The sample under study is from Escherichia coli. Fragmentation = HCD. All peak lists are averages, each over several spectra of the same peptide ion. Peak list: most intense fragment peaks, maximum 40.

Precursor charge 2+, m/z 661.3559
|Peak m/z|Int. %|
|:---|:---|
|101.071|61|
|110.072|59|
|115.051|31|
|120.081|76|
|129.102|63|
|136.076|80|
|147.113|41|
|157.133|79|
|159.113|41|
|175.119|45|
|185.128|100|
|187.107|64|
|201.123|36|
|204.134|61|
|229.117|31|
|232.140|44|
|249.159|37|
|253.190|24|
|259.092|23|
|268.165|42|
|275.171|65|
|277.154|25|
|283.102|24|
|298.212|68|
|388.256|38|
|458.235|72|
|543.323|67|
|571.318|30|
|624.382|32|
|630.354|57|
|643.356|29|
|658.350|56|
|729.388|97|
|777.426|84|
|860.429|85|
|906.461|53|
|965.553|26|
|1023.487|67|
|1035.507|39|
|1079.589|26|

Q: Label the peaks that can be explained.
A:
147.113 y1
204.134 y2
275.171 y3
388.256 y4
624.382 y6
965.553 y9
1079.589 y11
115.051 b2
129.102 y1-H2O
187.107 y2-NH3
283.102 b4-NH3
268.165 int. GPL
101.071 immonium Q
110.072 immonium H

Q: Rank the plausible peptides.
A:
  GGQGGPLMHVIAGK - near certain, 99%

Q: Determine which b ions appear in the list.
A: b2.

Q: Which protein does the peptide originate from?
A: Serine hydroxymethyltransferase (glyA, P0A825), residues 259 to 272.